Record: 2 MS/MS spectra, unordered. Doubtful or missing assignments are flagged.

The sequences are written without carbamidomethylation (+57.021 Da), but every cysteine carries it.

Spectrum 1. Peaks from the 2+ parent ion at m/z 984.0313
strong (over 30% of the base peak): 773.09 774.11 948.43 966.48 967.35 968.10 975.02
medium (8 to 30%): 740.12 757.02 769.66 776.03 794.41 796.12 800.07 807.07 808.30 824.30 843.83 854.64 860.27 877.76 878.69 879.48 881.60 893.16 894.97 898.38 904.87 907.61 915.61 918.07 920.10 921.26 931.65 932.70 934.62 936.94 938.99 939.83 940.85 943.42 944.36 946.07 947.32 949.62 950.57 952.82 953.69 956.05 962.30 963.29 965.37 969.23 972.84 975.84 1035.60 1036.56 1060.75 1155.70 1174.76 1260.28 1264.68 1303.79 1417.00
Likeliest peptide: no reliable match

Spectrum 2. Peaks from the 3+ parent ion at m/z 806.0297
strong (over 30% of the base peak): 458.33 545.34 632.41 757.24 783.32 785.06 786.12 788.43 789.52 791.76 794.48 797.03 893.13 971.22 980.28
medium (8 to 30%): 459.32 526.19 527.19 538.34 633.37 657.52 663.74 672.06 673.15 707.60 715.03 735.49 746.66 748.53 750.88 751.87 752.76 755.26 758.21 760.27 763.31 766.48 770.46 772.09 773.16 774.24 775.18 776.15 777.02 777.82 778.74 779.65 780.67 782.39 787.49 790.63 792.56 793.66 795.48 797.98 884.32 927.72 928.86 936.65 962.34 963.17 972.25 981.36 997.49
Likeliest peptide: unassigned

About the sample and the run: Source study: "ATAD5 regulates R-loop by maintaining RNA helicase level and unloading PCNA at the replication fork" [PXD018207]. The sample was obtained from Homo sapiens. Recorded for this sample: strain: HEK293T; material: nuclear extract; treatment: bait Strep-tagII-ATAD5; extract: Strep-Tactin pull-down. Digest: trypsin. The instrument in this experiment was Orbitrap Fusion Lumos; ions were fragmented by CID. Fragment masses are of low resolution, good to about 0.5 m/z.